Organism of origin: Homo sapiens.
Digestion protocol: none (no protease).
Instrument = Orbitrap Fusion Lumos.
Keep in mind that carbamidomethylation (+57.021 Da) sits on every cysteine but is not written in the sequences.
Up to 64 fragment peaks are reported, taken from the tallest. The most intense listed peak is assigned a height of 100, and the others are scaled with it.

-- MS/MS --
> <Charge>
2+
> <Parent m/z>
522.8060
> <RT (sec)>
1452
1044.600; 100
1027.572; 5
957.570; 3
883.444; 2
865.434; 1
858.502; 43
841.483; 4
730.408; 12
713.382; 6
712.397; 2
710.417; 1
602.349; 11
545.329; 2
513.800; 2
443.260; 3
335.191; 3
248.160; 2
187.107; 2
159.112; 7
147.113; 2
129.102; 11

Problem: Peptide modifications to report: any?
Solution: No, there is none to report.

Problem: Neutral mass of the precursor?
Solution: A neutral mass of 1043.597 Da follows from (m/z − 1.00728) × 2.

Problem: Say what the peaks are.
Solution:
147.113	y1
248.160	y2
335.191	y3
545.329	y5
602.349	y6
730.408	y7
858.502	y8
957.570	y9
187.107	b2
443.260	b4
710.417	b7
129.102	y1-H2O
712.397	y7-H2O
713.382	y7-NH3
841.483	y8-NH3
159.112	a2
513.800	precursor-H2O^2
1044.600	precursor

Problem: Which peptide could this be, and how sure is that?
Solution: SVKQGPISTK
Assignment confidence: 99%